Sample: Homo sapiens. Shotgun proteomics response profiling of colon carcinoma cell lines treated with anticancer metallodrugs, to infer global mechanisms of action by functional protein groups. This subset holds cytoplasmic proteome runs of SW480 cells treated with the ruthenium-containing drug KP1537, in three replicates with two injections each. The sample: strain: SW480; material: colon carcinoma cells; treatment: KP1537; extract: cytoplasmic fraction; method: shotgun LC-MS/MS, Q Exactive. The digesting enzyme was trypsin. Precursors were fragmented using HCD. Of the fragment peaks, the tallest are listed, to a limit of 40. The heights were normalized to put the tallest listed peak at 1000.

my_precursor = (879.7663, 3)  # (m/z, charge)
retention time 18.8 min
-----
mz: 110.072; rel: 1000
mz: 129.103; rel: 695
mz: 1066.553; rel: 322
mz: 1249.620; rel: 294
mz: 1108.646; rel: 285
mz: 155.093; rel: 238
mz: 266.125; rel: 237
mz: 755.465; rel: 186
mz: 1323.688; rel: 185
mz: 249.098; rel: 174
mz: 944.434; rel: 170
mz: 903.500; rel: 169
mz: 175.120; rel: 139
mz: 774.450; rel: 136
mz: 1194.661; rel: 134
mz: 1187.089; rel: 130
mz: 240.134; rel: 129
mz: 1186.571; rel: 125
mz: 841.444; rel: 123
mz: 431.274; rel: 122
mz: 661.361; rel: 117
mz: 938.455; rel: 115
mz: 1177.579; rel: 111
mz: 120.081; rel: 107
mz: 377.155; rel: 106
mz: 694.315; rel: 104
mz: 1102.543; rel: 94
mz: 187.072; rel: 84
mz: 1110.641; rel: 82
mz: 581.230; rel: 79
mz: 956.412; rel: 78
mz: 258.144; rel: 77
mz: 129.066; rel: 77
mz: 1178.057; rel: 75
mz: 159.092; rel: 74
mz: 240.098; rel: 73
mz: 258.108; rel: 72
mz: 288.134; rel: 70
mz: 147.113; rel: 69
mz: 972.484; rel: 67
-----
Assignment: HQEGEIFDTEKEKYEITEQRK
How sure: 99%
Modifications: none | Precursor mass error: +2.0 ppm | Source protein: Large ribosomal subunit protein eL6 (RPL6, Q02878) | Species: Homo sapiens | Measured neutral mass: 2636.277 Da | Stretches of unproven order: H1-Q2, E3-E5, F7-D8, T9-K11, T17-E18, Q19-R20
Fragment ions: 110.072 is imm. H, 120.081 is imm. F, 129.103 is y_1-H2O, 147.113 is y_1, 187.072 is EG internal, 240.098 is QE-H2O internal, 240.134 is EK-H2O internal, 249.098 is b_2-NH3, 258.108 is QE internal, 258.144 is EK internal, 266.125 is b_2, 377.155 is b_3-H2O, 431.274 is y_3, 581.230 is b_5, 661.361 is y_5, 694.315 is b_6, 774.450 is y_6, 841.444 is y_13^2, 903.500 is y_7, 956.412 is b_8, 972.484 is y_15^2, 1066.553 is y_8, 1177.579 is y_19-H2O^2, 1178.057 is y_19-NH3^2, 1186.571 is y_19^2, 1194.661 is y_9, 1323.688 is y_10